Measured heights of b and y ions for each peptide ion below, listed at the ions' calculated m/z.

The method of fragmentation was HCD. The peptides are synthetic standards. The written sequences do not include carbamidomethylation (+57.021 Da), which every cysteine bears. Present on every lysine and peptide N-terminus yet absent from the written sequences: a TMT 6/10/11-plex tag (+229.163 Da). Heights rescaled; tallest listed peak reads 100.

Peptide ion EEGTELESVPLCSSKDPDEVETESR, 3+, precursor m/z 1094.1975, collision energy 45
175.119, 26 <y1>
262.151, 45 <y2>
359.213, 40 <b1>
391.194, 5 <y3>
488.255, 27 <b2>
492.241, 21 <y4>
545.277, 18 <b3>
621.284, 8 <y5>
646.325, 28 <b4>
720.352, 22 <y6>
775.367, 100 <b5>
849.395, 46 <y7>
888.451, 35 <b6>
1017.494, 59 <b7>
1061.475, 100 <y9>
1104.526, 26 <b8>
1176.501, 4 <y10>
1203.594, 5 <b9>

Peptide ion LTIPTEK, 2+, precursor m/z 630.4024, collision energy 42
343.254, 57 <b1>
352.213, 2 <y4(2+)>
376.276, 35 <y1>
444.302, 100 <b2>
505.318, 14 <y2>
557.386, 32 <b3>
606.366, 11 <y3>
703.419, 95 <y4>
755.486, 1 <b5>
816.503, 7 <y5>
884.529, 2 <b6>
917.551, 7 <y6>

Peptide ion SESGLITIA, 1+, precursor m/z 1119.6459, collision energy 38
203.139, 1 <y2>
317.202, 19 <b1>
446.245, 33 <b2>
533.277, 24 <b3>
590.298, 97 <b4>
703.382, 100 <b5>
816.466, 34 <b6>
917.514, 16 <b7>
1030.598, 2 <b8>

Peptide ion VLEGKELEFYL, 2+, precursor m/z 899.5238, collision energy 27
295.165, 3 <y2>
329.239, 16 <b1>
442.234, 2 <y3>
442.323, 9 <b2>
493.326, 4 <b5(2+)>
557.847, 12 <b6(2+)>
571.365, 14 <b3>
614.389, 17 <b7(2+)>
678.911, 63 <b8(2+)>
735.408, 2 <y10(2+)>
752.445, 80 <b9(2+)>
833.976, 100 <b10(2+)>
1114.687, 1 <b6>
1170.661, 2 <y7>
1227.682, 8 <y8>
1356.725, 6 <y9>
1469.809, 8 <y10>

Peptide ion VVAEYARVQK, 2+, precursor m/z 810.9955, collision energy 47
329.239, 100 <b1>
376.276, 44 <y1>
428.307, 57 <b2>
499.344, 39 <b3>
504.334, 28 <y2>
603.403, 14 <y3>
628.387, 56 <b4>
791.450, 22 <b5>
830.541, 6 <y5>
862.487, 12 <b6>
993.604, 9 <y6>
1193.684, 5 <y8>
1292.752, 7 <y9>

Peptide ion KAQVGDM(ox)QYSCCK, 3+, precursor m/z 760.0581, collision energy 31
376.276, 17 <y1>
393.766, 25 <b3(2+)>
443.300, 17 <b4(2+)>
529.324, 100 <b6(2+)>
536.306, 25 <y2>
602.842, 17 <b7(2+)>
666.871, 33 <b8(2+)>
696.337, 25 <y3>
748.403, 33 <b9(2+)>
783.369, 67 <y4>
786.524, 8 <b3>
885.592, 8 <b4>
946.432, 33 <y5>
1074.491, 17 <y6>
1221.526, 17 <y7>

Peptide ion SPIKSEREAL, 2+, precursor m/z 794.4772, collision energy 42
132.102, 3 <y1>
317.202, 100 <b1>
486.318, 4 <b5(2+)>
488.283, 49 <y4>
527.339, 14 <b3>
550.839, 15 <b6(2+)>
617.325, 9 <y5>
628.890, 16 <b7(2+)>
636.380, 33 <y9(2+)>
693.411, 20 <b8(2+)>
704.357, 18 <y6>
728.930, 13 <b9(2+)>
884.597, 5 <b4>
1061.615, 14 <y7>
1100.672, 7 <b6>
1174.699, 6 <y8>
1271.752, 55 <y9>

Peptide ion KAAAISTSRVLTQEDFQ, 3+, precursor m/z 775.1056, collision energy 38
147.076, 84 <y1>
294.145, 31 <y2>
294.218, 15 <b1(2+)>
329.736, 19 <b2(2+)>
365.255, 49 <b3(2+)>
400.773, 51 <b4(2+)>
457.315, 22 <b5(2+)>
500.831, 19 <b6(2+)>
551.355, 9 <b7(2+)>
587.428, 22 <b1>
594.871, 7 <b8(2+)>
658.465, 6 <b2>
672.922, 25 <b9(2+)>
722.456, 10 <b10(2+)>
729.502, 7 <b3>
778.998, 12 <b11(2+)>
800.539, 12 <b4>
829.522, 10 <b12(2+)>
893.551, 12 <b13(2+)>
913.624, 6 <b5>
958.073, 13 <b14(2+)>
1000.656, 3 <b6>
1015.586, 100 <b15(2+)>
1089.120, 6 <b16(2+)>
1410.686, 4 <y12>
1736.881, 1 <y16>

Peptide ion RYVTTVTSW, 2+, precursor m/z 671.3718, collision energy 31
205.097, 90 <y1>
292.129, 92 <y2>
375.229, 9 <b4(2+)>
386.271, 13 <b1>
393.177, 9 <y3>
425.753, 46 <b5(2+)>
475.287, 56 <b6(2+)>
525.811, 100 <b7(2+)>
549.335, 5 <b2>
569.327, 65 <b8(2+)>
749.451, 14 <b4>
850.498, 43 <b5>
949.567, 72 <b6>
1050.615, 58 <b7>
1137.646, 43 <b8>

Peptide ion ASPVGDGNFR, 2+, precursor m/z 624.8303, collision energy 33
175.119, 39 <y1>
301.207, 31 <b1>
388.239, 37 <b2>
493.252, 100 <y4>
584.361, 20 <b4>
641.382, 10 <b5>
665.300, 4 <y6>
756.409, 63 <b6>
764.369, 3 <y7>
813.430, 8 <b7>
861.421, 34 <y8>
927.473, 19 <b8>
948.453, 24 <y9>
1074.542, 9 <b9>

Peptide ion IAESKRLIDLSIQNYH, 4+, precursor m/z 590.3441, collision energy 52
156.077, 100 <y1>
319.140, 5 <y2>
343.254, 15 <b1>
381.913, 6 <b6(3+)>
414.291, 11 <b2>
457.303, 2 <b8(3+)>
494.316, 6 <b5(2+)>
495.645, 30 <b9(3+)>
533.340, 1 <b10(3+)>
543.334, 10 <b3>
562.350, 3 <b11(3+)>
572.366, 4 <b6(2+)>
628.908, 2 <b7(2+)>
630.366, 2 <b4>
685.450, 1 <b8(2+)>
742.964, 13 <b9(2+)>
799.506, 2 <b10(2+)>
843.022, 1 <b11(2+)>